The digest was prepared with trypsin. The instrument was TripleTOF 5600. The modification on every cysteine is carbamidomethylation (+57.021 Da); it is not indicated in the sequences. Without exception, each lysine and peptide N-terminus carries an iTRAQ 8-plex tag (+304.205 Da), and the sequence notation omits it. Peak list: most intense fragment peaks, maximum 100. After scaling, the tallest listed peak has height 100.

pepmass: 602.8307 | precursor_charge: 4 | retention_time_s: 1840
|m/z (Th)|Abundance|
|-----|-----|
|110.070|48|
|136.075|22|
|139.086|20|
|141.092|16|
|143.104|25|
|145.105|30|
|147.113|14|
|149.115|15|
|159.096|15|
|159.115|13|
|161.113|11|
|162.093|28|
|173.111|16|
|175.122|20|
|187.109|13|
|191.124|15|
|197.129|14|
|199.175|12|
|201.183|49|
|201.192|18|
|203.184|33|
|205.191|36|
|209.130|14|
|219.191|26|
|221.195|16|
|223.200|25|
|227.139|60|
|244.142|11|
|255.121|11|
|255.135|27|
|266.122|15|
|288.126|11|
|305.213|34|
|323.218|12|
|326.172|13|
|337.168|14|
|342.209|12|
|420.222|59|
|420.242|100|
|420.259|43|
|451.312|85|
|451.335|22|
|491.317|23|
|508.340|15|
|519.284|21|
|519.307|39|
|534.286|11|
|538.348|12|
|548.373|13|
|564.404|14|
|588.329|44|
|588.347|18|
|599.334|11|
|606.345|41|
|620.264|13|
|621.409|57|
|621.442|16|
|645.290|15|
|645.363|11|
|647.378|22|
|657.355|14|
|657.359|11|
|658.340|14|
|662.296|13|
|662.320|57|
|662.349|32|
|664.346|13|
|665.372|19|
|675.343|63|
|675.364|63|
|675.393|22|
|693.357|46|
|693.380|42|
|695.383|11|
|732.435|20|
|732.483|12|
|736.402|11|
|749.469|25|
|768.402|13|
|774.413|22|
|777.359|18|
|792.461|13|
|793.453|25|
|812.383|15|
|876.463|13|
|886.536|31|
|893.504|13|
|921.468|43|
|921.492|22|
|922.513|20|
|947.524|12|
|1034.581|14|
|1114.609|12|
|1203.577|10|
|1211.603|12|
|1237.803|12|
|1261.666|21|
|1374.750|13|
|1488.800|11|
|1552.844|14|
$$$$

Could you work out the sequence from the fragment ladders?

The precursor appears at m/z 602.8307 with charge 4+; its neutral mass is 2407.294 Da.

y series, read from the C-terminus, starting from water plus a proton (19.018):
y1 451.312: +432.294 = K(+304.21)
y2 564.404: +113.092 = L/I
y4 749.469: +185.065 = perhaps A + N, or G + Q (order unknown)
y5 886.536: +137.067 = H
y7 1114.609: +228.073 = a gap consistent with N + N
From the last y ion up to MH+: 1293.69 = a gap of unknown composition

Series: b; read from: N-terminus; start: a proton (1.007):
b1 420.242: +419.235 = D with the terminal +304.21
b2 519.307: +99.065 = V
b3 606.345: +87.038 = S
b4 693.380: +87.035 = S
b6 921.492: +228.112 = perhaps D + L/I, or E + V, or M + P (order unknown)
b7 1034.581: +113.089 = L/I

Across the two ladders, b 1034.581 to the complement of y 1114.609: 260.12 = perhaps L/I + M(+15.99), or P + Y (order unknown)

Together the steps give DVSS<gap 228.112>L<gap 260.12><gap 228.073>H<gap 185.065>LK, with each open stretch written as its mass. Read L as L or I.

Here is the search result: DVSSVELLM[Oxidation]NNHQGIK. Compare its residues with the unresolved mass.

VE accounts for the 228.112 gap (calc. 228.111).
LM[Oxidation] accounts for the 260.12 gap (calc. 260.119).
NN accounts for the 228.073 gap (calc. 228.086).
QG accounts for the 185.065 gap (calc. 185.080).
Its calculated mass is 2407.299 Da, and the precursor gives 2407.294.

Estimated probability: 0.99
Labelled peaks:
110.070 → H immonium
305.213 → intact tag
420.242 → b1
451.312 → y1
491.317 → a2
519.307 → b2
564.404 → y2
588.329 → b3-H2O
606.345 → b3
675.364 → b4-H2O
693.380 → b4
749.469 → y4
886.536 → y5
921.492 → b6
1034.581 → b7
1114.609 → y7
1261.666 → y8
1374.750 → y9